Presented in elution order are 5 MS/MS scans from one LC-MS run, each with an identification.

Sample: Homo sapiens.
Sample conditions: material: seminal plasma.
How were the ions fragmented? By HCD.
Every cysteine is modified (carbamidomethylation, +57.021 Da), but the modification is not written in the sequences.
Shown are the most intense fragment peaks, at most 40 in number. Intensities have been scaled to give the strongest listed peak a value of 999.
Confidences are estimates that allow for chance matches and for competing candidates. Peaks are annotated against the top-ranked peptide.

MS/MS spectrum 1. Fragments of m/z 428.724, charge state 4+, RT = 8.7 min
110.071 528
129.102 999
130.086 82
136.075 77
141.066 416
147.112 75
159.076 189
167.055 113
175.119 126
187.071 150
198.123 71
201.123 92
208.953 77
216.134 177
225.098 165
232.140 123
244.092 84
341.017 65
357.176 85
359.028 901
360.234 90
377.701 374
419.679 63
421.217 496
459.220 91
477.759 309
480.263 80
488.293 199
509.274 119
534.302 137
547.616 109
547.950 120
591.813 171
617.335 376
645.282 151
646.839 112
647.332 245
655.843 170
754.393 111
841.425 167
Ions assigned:
* 110.071 = imm H
* 159.076 = a2+
* 175.119 = y1+
* 187.071 = b2+
* 198.123 = int(SK-H2O)
* 201.123 = int(LS)
* 216.134 = int(SK)
* 225.098 = int(SH)
* 232.140 = y2+
* 244.092 = int(QD)
* 357.176 = int(QDL)
* 360.234 = y3+
* 377.701 = y6++
* 421.217 = y7++
* 459.220 = int(DSKQ)
* 477.759 = y8++
* 480.263 = y12+++
* 488.293 = y4+
* 509.274 = y13+++
* 534.302 = y9++
* 547.616 = y14+++
* 547.950 = y14+++ 13C
* 591.813 = y10++
* 617.335 = y5+
* 645.282 = b6+
* 646.839 = y11-H2O++
* 647.332 = y11-NH3++
* 655.843 = y11++
* 754.393 = y6+
* 841.425 = y7+
Proposed peptides:
1. ADSKQDLLSHEQKGR - 0.99
Mods: none

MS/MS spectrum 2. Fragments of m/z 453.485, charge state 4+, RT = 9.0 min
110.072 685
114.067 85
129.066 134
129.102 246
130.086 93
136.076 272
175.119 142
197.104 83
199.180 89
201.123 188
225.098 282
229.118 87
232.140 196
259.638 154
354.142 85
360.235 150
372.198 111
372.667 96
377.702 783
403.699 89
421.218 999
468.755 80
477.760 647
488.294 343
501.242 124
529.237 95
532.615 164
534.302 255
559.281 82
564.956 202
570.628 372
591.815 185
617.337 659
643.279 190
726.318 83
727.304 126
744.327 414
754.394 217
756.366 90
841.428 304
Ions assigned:
* 110.072 = imm H
* 175.119 = y1+
* 197.104 = int(SH-CO)
* 201.123 = int(LS)
* 225.098 = int(SH)
* 229.118 = int(DL)
* 232.140 = y2+
* 354.142 = int(SHE)
* 360.235 = y3+
* 372.198 = b3+
* 372.667 = b6++
* 377.702 = y6++
* 421.218 = y7++
* 468.755 = y8-H2O++
* 477.760 = y8++
* 488.294 = y4+
* 501.242 = b4+
* 529.237 = int(REQD)
* 532.615 = y13+++
* 534.302 = y9++
* 570.628 = y14+++
* 591.815 = y10++
* 617.337 = y5+
* 726.318 = b6-H2O+
* 727.304 = b6-NH3+
* 744.327 = b6+
* 754.394 = y6+
* 841.428 = y7+
Proposed peptides:
1. TNREQDLLSHEQKGR - 0.99
Mods: none

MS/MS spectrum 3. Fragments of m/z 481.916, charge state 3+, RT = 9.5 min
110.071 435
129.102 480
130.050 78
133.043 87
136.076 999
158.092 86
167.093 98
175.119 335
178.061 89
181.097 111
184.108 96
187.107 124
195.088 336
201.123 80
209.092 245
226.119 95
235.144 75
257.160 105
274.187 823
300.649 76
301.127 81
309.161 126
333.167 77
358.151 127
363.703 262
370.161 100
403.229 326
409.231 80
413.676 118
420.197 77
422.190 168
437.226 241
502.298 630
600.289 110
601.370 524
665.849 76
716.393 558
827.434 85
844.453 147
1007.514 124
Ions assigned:
* 110.071 = imm H
* 136.076 = imm Y
* 158.092 = y1-NH3+
* 167.093 = int(GH-CO)
* 175.119 = y1+
* 195.088 = int(GH)
* 226.119 = b2-NH3+
* 257.160 = y2-NH3+
* 274.187 = y2+
* 300.649 = b5++
* 301.127 = int(HY)
* 358.151 = int(GHY)
* 403.229 = y3+
* 409.231 = a4+
* 413.676 = b7-NH3++
* 420.197 = b4-NH3+
* 422.190 = b7++
* 437.226 = b4+
* 502.298 = y4+
* 600.289 = b5+
* 601.370 = y5+
* 716.393 = y6+
* 844.453 = y7+
* 1007.514 = y8+
Proposed peptides:
1. NKGHYQN[Deamidated]VVEVR - 0.98
Mods: deamidation on N7

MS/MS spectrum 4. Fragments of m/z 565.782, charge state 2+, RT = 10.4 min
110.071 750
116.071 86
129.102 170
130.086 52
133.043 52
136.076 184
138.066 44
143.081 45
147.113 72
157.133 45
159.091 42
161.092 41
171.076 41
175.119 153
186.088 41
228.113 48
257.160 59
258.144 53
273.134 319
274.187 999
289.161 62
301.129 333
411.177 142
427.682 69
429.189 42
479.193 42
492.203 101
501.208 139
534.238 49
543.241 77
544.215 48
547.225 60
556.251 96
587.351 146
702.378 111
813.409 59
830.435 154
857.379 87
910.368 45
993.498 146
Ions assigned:
* 110.071 = imm H
* 136.076 = imm Y
* 175.119 = y1+
* 257.160 = y2-NH3+
* 273.134 = a2+
* 274.187 = y2+
* 301.129 = b2+
* 411.177 = b3-H2O+
* 429.189 = b3+
* 544.215 = b4+
* 587.351 = y5+
* 702.378 = y6+
* 813.409 = y7-NH3+
* 830.435 = y7+
* 857.379 = b7+
* 993.498 = y8+
Proposed peptides:
1. HYQN[Deamidated]VVDVR - 0.99
Mods: deamidation on N4

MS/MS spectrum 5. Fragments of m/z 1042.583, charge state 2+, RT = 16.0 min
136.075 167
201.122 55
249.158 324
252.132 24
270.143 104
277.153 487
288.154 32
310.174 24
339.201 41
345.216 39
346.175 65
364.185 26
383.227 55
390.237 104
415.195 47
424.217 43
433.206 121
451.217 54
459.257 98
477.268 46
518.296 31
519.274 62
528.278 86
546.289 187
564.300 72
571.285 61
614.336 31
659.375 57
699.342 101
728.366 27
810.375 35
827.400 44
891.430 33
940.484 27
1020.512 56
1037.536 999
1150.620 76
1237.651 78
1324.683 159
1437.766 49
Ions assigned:
* 136.075 = imm Y
* 201.122 = int(IS)
* 249.158 = int(YL-CO)
* 270.143 = int(ISS-H2O)
* 277.153 = int(YL)
* 288.154 = int(ISS)
* 310.174 = y2+
* 339.201 = int(PLQ)
* 390.237 = int(YLI)
* 424.217 = y3+
* 477.268 = int(YLIS)
* 519.274 = y9++
* 571.285 = y4+
* 699.342 = y6+
* 810.375 = y7-NH3+
* 827.400 = y7+
* 940.484 = y8+
* 1020.512 = y9-NH3+
* 1037.536 = y9+
* 1150.620 = y10+
* 1237.651 = y11+
* 1324.683 = y12+
* 1437.766 = y13+
Proposed peptides:
1. [Acetyl]-VKTYLISSIPLQGAFNYK - 0.90
Mods: acetylation on the N-terminus